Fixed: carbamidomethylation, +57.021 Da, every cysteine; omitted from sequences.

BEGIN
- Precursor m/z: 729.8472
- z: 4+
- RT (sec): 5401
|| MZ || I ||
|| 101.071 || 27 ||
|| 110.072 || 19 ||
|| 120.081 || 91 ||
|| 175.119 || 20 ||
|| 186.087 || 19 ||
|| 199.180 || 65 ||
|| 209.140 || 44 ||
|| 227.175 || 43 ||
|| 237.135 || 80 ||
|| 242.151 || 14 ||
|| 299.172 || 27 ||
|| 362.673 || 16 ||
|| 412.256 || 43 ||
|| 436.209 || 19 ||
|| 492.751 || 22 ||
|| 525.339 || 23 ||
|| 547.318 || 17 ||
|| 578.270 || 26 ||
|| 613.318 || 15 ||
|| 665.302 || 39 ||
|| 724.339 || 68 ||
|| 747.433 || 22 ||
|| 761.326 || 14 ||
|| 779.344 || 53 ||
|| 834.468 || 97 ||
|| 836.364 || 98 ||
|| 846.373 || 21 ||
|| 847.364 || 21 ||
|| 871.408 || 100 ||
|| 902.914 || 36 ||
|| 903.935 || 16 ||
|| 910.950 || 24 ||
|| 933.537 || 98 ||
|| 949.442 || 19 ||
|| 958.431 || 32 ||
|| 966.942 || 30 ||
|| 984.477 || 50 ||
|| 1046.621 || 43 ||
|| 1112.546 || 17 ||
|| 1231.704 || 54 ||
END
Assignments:
y1 175.119
y5 578.270
y6 665.302
y7 779.344
y8 836.364
y9 949.442
y14²⁺ 761.326
y16²⁺ 846.373
y17²⁺ 902.914
y18²⁺ 966.942
b2 237.135
b6 724.339
b6²⁺ 362.673
b7 871.408
b7²⁺ 436.209
b8 984.477
b8²⁺ 492.751
b9 1112.546
b10²⁺ 613.318
b16²⁺ 910.950
y18-NH3²⁺ 958.431
a2 209.140
int(IQ) 242.151
int(QLVA) 412.256
imm. Q 101.071
imm. H 110.072
imm. F 120.081
Proposed sequence: HVPFDQFIQLVAHAGCM(+15.99)IGNSSCGVR
Confidence: secure
Alternative assignments: none found
Mods: oxidation on M17
Elemental formula: C125H194N38O37S3
Theoretical neutral mass: 2915.3629 Da
Intensity explained: 66%
From protein: Bifunctional UDP-N-acetylglucosamine 2-epimerase/N-acetylmannosamine kinase (GNE, Q9Y223)
Residues: 281-306
Precursor neutral mass: 2915.360 Da

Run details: The sample was prepared from Homo sapiens. The sample: extract: K-GG peptide immunoprecipitation; treatment: none. The protease here was trypsin. Fragmentation was carried out by HCD.